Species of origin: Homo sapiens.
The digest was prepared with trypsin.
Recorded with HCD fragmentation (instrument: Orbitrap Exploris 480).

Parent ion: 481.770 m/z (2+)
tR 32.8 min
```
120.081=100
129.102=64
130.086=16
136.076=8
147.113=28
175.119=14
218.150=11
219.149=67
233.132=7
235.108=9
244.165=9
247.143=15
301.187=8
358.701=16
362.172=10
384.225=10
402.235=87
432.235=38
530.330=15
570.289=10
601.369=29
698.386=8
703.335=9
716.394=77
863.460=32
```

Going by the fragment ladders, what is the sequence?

Precursor (2+) at m/z 481.770: neutral mass 961.525 Da.

The y-ion series, read from the C-terminus, with a start of 19.018 (water plus a proton):
y1 147.113: +128.095 = K
y2 218.150: +71.037 = A
y4 402.235: +184.085 = a gap that fits P + S (order open)
y5 530.330: +128.095 = K
y6 601.369: +71.039 = A
y7 716.394: +115.025 = D
y8 863.460: +147.066 = F
Delta (MH+ - last y): 99.07 = V

b series, N-terminal end first, starting from the mass of a proton (1.007):
b2 247.143: +246.136 = a gap that fits F + V (order open)
b3 362.172: +115.029 = D

That gives VFDAK[184.085 Da]AK; these steps do not settle the rest.

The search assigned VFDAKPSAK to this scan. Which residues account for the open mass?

The gap of 184.085 is PS, calculated 184.085.
Peptide mass: 961.523 Da (calculated).

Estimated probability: 99%
Matched peaks: 120.08 (F immonium); 129.10 (y_1-H2O); 130.09 (y_1-NH3); 147.11 (y_1); 218.15 (y_2); 219.15 (a_2); 247.14 (b_2); 301.19 (y_6(2+)); 358.70 (y_7(2+)); 362.17 (b_3); 384.23 (y_4-H2O); 402.24 (y_4); 432.24 (y_8(2+)); 530.33 (y_5); 601.37 (y_6); 698.39 (y_7-H2O); 716.39 (y_7); 863.46 (y_8)